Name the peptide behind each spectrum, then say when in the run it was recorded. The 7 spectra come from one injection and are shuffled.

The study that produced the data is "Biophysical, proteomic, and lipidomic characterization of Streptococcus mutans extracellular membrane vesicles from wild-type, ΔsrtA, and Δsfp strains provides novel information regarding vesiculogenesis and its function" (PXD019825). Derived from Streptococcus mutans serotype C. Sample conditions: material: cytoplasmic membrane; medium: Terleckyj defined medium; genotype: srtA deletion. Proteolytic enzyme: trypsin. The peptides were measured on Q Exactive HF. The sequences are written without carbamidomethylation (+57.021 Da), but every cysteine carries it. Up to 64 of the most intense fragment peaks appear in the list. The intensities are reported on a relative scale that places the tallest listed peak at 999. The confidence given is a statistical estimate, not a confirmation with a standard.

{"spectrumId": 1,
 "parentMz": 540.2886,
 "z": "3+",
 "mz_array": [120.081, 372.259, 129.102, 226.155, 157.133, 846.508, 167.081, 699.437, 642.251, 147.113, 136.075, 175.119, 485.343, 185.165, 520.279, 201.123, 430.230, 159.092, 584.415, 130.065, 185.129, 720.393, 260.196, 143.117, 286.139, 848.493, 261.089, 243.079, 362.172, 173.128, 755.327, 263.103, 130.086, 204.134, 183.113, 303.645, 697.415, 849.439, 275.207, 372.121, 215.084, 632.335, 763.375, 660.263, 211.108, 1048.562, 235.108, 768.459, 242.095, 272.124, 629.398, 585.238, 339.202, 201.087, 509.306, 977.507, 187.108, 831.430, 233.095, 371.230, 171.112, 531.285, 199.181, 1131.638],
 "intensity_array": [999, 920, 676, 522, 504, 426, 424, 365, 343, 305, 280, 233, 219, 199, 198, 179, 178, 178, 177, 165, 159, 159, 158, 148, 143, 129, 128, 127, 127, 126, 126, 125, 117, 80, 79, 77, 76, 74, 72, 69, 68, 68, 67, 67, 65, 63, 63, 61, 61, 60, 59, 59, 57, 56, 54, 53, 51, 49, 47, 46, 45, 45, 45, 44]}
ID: QMEVDGIFDVLPKK - 99%
Ion assignments:
147.113 → y1+
275.207 → y2+
372.259 → y3+
485.343 → y4+
584.415 → y5+
699.437 → y6+
846.508 → y7+
1131.638 → y10+
660.263 → b6+
129.102 → y1-H2O+
130.086 → y1-NH3+
242.095 → b2-H2O+
243.079 → b2-NH3+
372.121 → b3-NH3+
585.238 → b5-H2O+
642.251 → b6-H2O+
143.117 → int GI-CO
171.112 → int GI
226.155 → int PK
233.095 → int ME-CO
235.108 → int FD-CO
261.089 → int ME
263.103 → int FD
272.124 → int VDG
286.139 → int DGI
362.172 → int FDV
120.081 → imm F
RT (min): 84.1

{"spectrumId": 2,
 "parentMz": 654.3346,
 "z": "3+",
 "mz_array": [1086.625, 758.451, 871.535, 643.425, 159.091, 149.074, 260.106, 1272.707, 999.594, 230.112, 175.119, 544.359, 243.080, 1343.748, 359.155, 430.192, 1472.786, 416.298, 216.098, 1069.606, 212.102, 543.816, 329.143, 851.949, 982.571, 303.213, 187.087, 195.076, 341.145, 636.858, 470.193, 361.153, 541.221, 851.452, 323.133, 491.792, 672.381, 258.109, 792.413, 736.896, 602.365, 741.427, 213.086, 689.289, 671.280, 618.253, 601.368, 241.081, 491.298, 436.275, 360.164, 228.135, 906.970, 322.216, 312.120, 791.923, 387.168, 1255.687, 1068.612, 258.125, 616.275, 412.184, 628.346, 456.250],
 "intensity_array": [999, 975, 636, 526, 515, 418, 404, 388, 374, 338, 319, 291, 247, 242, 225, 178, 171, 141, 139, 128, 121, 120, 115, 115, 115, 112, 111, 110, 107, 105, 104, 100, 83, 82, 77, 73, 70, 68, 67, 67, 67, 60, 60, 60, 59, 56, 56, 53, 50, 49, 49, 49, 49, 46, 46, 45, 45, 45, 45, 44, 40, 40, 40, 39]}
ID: MQTQEAWSQIDVQLKR - 99%
Ion assignments:
175.119 → y1+
303.213 → y2+
416.298 → y3+
544.359 → y4+
643.425 → y5+
322.216 → y5++
758.451 → y6+
871.535 → y7+
436.275 → y7++
999.594 → y8+
1086.625 → y9+
543.816 → y9++
1272.707 → y10+
636.858 → y10++
1343.748 → y11+
672.381 → y11++
1472.786 → y12+
736.896 → y12++
851.452 → y14++
260.106 → b2+
361.153 → b3+
618.253 → b5+
689.289 → b6+
741.427 → y6-NH3+
982.571 → y8-NH3+
491.298 → y8-H2O++
491.792 → y8-NH3++
1068.612 → y9-H2O+
1069.606 → y9-NH3+
1255.687 → y10-NH3+
628.346 → y10-NH3++
791.923 → y13-H2O++
792.413 → y13-NH3++
906.970 → y15-NH3++
243.080 → b2-NH3+
671.280 → b6-H2O+
212.102 → int QT-H2O
216.098 → int SQ
228.135 → int VQ
230.112 → int QT
258.109 → int QE
258.125 → int AW
329.143 → int QEA
341.145 → int TQE-H2O
359.155 → int TQE
387.168 → int EAW
430.192 → int TQEA
159.091 → imm W
851.949 → y14++ isotope
RT (min): 65.4

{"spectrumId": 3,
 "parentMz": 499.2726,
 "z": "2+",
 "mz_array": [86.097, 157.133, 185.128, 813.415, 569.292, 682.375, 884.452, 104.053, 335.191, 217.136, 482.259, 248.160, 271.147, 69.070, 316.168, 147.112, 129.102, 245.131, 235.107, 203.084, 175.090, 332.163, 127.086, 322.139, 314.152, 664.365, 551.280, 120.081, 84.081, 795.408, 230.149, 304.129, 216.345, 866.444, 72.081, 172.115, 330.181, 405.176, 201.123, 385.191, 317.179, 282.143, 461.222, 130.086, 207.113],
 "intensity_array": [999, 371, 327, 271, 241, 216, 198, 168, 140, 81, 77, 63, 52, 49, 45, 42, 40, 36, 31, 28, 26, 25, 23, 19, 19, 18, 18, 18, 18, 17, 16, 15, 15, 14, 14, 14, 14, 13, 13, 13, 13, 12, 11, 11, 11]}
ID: IAMLSFSTK - 99%
Ion assignments:
147.112 → y1+
248.160 → y2+
335.191 → y3+
482.259 → y4+
569.292 → y5+
682.375 → y6+
813.415 → y7+
884.452 → y8+
185.128 → b2+
316.168 → b3+
129.102 → y1-H2O+
130.086 → y1-NH3+
230.149 → y2-H2O+
317.179 → y3-H2O+
551.280 → y5-H2O+
664.365 → y6-H2O+
795.408 → y7-H2O+
866.444 → y8-H2O+
157.133 → a2+
175.090 → int AM-CO
201.123 → int LS
203.084 → int AM
207.113 → int SF-CO
217.136 → int ML-CO
235.107 → int SF
245.131 → int ML
304.129 → int SFS-H2O
314.152 → int MLS-H2O
322.139 → int SFS
332.163 → int MLS
84.081 → imm K-NH3
86.097 → imm L/I
104.053 → imm M
120.081 → imm F
RT (min): 62.5

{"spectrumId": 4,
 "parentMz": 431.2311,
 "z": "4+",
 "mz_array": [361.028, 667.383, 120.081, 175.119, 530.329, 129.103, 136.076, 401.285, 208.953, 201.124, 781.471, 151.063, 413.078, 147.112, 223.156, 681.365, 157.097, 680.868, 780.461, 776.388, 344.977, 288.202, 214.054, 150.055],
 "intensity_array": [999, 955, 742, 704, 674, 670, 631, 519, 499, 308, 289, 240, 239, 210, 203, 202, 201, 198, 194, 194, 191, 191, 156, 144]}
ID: TM[+15.9949]LDLTNHIHELLR - 99%
Ion assignments:
175.119 → y1+
288.202 → y2+
401.285 → y3+
530.329 → y4+
667.383 → y5+
680.868 → y11++
681.365 → y11++ isotope
RT (min): 67.0

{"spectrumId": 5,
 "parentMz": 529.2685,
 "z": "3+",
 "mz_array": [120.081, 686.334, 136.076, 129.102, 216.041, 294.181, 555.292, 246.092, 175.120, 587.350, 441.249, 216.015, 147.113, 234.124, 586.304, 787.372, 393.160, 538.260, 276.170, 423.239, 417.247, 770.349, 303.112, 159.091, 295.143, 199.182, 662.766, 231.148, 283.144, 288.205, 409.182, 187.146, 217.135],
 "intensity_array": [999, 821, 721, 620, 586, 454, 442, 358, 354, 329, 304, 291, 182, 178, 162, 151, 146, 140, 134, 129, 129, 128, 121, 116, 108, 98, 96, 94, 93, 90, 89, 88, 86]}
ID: KFFYSNIMNFFK - 99%
Ion assignments:
147.113 → y1+
294.181 → y2+
441.249 → y3+
555.292 → y4+
686.334 → y5+
276.170 → b2+
423.239 → b3+
586.304 → b4+
787.372 → b6+
129.102 → y1-H2O+
538.260 → y4-NH3+
770.349 → b6-NH3+
246.092 → int MN
295.143 → int FF
393.160 → int MNF
120.081 → imm F
136.076 → imm Y
RT (min): 102.0

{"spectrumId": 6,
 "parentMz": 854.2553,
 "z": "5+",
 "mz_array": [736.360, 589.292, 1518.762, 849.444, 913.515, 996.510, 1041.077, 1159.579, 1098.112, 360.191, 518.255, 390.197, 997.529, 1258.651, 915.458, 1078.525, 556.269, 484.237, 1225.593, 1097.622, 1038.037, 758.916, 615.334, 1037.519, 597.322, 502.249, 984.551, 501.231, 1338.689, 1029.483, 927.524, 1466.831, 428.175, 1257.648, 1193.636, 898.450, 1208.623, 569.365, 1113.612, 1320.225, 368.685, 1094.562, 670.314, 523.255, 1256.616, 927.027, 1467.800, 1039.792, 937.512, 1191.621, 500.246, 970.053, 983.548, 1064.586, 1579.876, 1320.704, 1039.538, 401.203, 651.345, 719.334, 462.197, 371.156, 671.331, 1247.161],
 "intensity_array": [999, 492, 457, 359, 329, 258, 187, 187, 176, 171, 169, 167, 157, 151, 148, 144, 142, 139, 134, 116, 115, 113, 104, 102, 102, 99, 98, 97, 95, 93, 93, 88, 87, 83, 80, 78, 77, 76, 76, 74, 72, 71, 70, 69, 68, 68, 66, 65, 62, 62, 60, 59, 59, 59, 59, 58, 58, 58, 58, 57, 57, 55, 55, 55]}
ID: ISAETIIKEQGLDNLKVIDLPSDQKPYVYFIFAQDQK - 99%
Ion assignments:
390.197 → y3+
518.255 → y4+
589.292 → y5+
736.360 → y6+
368.685 → y6++
849.444 → y7+
996.510 → y8+
1159.579 → y9+
1258.651 → y10+
1518.762 → y12+
1037.519 → y17++
1257.648 → y21++
401.203 → b4+
502.249 → b5+
615.334 → b6+
1113.612 → b10+
927.027 → b17++
1041.077 → b19++
1097.622 → b20++
500.246 → y4-H2O+
501.231 → y4-NH3+
719.334 → y6-NH3+
484.237 → b5-H2O+
597.322 → b6-H2O+
360.191 → int PYV
428.175 → int PSDQ
462.197 → int FAQD
523.255 → int PYVY
556.269 → int PSDQK
927.524 → b17++ isotope
RT (min): 117.0

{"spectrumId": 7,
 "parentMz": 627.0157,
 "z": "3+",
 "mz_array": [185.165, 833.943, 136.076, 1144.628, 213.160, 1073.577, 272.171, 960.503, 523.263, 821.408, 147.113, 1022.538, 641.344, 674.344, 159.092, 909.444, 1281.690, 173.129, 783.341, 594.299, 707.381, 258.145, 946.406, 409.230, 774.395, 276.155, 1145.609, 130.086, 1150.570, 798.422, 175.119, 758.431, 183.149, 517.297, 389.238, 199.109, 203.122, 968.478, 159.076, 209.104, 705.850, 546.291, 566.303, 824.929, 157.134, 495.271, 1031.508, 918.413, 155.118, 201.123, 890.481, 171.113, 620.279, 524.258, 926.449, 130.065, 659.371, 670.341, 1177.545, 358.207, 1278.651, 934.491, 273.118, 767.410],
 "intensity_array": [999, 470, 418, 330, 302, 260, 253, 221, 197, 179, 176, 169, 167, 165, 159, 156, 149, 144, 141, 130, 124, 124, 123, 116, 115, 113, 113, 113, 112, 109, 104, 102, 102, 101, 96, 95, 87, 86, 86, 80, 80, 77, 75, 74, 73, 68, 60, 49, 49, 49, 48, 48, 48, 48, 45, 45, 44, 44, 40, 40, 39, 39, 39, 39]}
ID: VIASGGIHALSDLQQLEK - 99%
Ion assignments:
147.113 → y1+
276.155 → y2+
389.238 → y3+
517.297 → y4+
758.431 → y6+
960.503 → y8+
1073.577 → y9+
1144.628 → y10+
1281.690 → y11+
641.344 → y11++
798.422 → y15++
833.943 → y16++
890.481 → y17++
213.160 → b2+
130.086 → y1-NH3+
258.145 → y2-H2O+
824.929 → y16-H2O++
185.165 → a2+
159.076 → int AS
171.113 → int GI
173.129 → int LS-CO
201.123 → int LS
209.104 → int HA
273.118 → int ASGG
RT (min): 73.2